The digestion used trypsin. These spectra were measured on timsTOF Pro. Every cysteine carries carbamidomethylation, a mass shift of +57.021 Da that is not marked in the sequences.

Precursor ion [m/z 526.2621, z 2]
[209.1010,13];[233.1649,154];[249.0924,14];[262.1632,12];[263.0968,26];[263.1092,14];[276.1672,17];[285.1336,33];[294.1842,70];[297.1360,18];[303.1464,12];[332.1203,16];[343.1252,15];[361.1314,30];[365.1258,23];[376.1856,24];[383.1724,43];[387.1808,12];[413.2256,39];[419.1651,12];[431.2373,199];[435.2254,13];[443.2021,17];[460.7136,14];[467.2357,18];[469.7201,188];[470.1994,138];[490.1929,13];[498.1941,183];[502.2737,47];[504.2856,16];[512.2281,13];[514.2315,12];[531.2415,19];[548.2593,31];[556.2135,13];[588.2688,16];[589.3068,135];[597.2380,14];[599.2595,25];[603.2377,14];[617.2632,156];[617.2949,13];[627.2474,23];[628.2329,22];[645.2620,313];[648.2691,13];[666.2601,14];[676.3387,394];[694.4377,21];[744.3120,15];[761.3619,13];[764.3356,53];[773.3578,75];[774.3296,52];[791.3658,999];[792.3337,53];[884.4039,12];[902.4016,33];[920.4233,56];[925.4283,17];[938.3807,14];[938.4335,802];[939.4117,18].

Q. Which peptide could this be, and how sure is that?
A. IFDSSAHFK
Conf.: 0.99

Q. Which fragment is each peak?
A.
| m/z | ion |
|---|---|
| 431.2373 | y3 |
| 502.2737 | y4 |
| 589.3068 | y5 |
| 676.3387 | y6 |
| 791.3658 | y7 |
| 938.4335 | y8 |
| 469.7201 | y8²⁺ |
| 376.1856 | b3 |
| 276.1672 | y2-H2O |
| 413.2256 | y3-H2O |
| 773.3578 | y7-H2O |
| 387.1808 | y7-H2O²⁺ |
| 920.4233 | y8-H2O |
| 460.7136 | y8-H2O²⁺ |
| 233.1649 | a2 |
| 209.1010 | int AH |
| 285.1336 | int HF |
| 361.1314 | int DSSA |
| 443.2021 | int SAHF |

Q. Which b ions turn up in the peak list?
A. b3.